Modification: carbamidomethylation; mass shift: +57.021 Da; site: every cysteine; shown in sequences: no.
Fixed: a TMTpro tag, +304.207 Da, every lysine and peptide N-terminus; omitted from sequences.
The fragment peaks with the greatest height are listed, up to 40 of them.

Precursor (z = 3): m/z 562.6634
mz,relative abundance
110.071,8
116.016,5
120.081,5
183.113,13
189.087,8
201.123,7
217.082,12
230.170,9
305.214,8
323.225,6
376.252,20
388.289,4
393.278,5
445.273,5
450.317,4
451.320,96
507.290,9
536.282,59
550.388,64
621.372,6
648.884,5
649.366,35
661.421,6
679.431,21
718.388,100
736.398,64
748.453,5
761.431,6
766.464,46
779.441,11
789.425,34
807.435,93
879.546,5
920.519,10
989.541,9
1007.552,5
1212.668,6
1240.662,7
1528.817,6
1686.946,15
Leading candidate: ACLSALSEVK
Assignment confidence: 0.99
Mods: only the fixed ones | Mass error: +0.3 ppm | Intensity explained: 88% | Bonds covered: 9 of 9 | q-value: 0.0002
Labelled peaks: 451.320 -> y(1), 550.388 -> y(2), 679.431 -> y(3), 766.464 -> y(4), 879.546 -> y(5), 376.252 -> b(1), 536.282 -> b(2), 649.366 -> b(3), 736.398 -> b(4), 807.435 -> b(5), 920.519 -> b(6), 1007.552 -> b(7), 661.421 -> y(3)-H2O, 748.453 -> y(4)-H2O, 718.388 -> b(4)-H2O, 789.425 -> b(5)-H2O, 989.541 -> b(7)-H2O, 621.372 -> a(3), 779.441 -> a(5), 183.113 -> int LS-H2O, 189.087 -> int SE-CO, 201.123 -> int LS, 217.082 -> int SE, 305.214 -> cleaved tag

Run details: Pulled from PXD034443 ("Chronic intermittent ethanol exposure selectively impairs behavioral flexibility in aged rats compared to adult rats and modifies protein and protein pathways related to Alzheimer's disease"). Species: Rattus norvegicus. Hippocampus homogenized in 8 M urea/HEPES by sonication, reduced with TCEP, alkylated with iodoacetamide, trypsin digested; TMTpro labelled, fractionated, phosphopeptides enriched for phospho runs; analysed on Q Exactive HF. Experimental condition: material: hippocampus; time: young adult (8 weeks old at start); tmt mix: ethanol gavage and water gavage rats; fraction: 9. Enzymatic digestion was performed using trypsin. The instrument used was Q Exactive HF.